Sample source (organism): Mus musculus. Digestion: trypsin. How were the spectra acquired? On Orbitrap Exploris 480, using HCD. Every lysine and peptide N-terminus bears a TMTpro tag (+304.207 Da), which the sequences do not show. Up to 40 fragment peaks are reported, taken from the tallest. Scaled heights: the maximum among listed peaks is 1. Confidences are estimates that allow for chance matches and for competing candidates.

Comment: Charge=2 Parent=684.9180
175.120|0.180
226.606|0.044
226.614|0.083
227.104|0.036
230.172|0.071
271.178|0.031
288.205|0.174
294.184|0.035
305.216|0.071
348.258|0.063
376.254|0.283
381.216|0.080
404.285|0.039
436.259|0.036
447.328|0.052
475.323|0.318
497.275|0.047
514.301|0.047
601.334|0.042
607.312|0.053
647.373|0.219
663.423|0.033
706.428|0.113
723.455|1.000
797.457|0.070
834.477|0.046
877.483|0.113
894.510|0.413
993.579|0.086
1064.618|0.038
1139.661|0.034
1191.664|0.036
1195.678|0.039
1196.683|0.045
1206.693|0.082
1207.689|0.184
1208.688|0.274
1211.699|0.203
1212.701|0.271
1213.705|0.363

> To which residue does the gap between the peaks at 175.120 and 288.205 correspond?
The peaks are 113.085 apart, matching leucine or isoleucine (L/I) with residue mass 113.084.

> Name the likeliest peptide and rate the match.
AVPPVSPELR
Estimated probability: 0.99

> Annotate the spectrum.
ion	m/z
y1	175.120
y2	288.205
y4	514.301
y5	601.334
y7	797.457
y8	894.510
y9	993.579
b1	376.254
b2	475.323
y2-NH3	271.178
y4-NH3	497.275
y8-NH3	877.483
a1	348.258
a2	447.328
internal VPP	294.184
internal PPVS	381.216
internal PPVSPE	607.312
whole tag	305.216

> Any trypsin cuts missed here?
There are none.